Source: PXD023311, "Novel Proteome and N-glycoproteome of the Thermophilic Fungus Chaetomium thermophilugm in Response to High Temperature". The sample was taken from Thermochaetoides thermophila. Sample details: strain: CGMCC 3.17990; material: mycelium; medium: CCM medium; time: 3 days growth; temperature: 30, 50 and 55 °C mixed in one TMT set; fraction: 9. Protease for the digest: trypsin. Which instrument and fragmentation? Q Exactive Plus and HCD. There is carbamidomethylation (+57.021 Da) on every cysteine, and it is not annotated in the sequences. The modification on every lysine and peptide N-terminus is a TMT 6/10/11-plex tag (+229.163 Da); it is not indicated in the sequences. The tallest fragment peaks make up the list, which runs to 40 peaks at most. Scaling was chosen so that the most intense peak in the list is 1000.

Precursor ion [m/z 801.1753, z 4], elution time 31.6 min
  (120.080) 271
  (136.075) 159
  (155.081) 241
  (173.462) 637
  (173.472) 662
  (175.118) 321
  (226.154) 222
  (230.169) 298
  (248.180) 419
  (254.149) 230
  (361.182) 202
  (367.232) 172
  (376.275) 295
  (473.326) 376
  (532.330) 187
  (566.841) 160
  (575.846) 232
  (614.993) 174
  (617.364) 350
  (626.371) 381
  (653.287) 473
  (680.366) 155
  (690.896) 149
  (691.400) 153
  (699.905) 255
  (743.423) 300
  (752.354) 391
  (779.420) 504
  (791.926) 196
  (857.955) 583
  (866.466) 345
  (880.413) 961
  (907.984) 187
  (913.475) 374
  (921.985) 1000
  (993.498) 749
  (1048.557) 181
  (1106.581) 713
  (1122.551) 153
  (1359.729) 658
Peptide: KSEIFSTFSDNQPGVLIQVYEGER (prob. 0.99)
Elemental formula: C138[13C]8H227N33[15N]2O45
Calculated mass: 3200.6759 Da
Precursor error: -1.2 ppm
Backbone bonds with an ion: 14 of 23
Protein: Heat shock protein 70-like protein (CTHT_0007430, G0RYP6)
Position in protein: 423-446
Species: Chaetomium thermophilum
Fragment assignments: 921.985 -> b12^2 | 880.413 -> y7 | 993.498 -> y8 | 1106.581 -> y9 | 1359.729 -> y12 | 857.955 -> b11^2 | 653.287 -> y5 | 752.354 -> y6 | 626.371 -> b7^2 | 913.475 -> b12-NH3^2 | 617.364 -> b7-H2O^2 | 175.118 -> y1 | 743.423 -> b9^2 | 230.169 -> tag ion | 120.080 -> immonium F | 699.905 -> b8^2 | 155.081 -> int PG | 575.846 -> b6^2 | 254.149 -> int PGV | 361.182 -> y3 | 791.926 -> b10-H2O^2 | 532.330 -> b5^2 | 1048.557 -> b15^2 | 367.232 -> int PGVL | 566.841 -> b6-H2O^2 | 136.075 -> immonium Y | 680.366 -> y12^2 | 691.400 -> b8-H2O^2 M+1 | 690.896 -> b8-H2O^2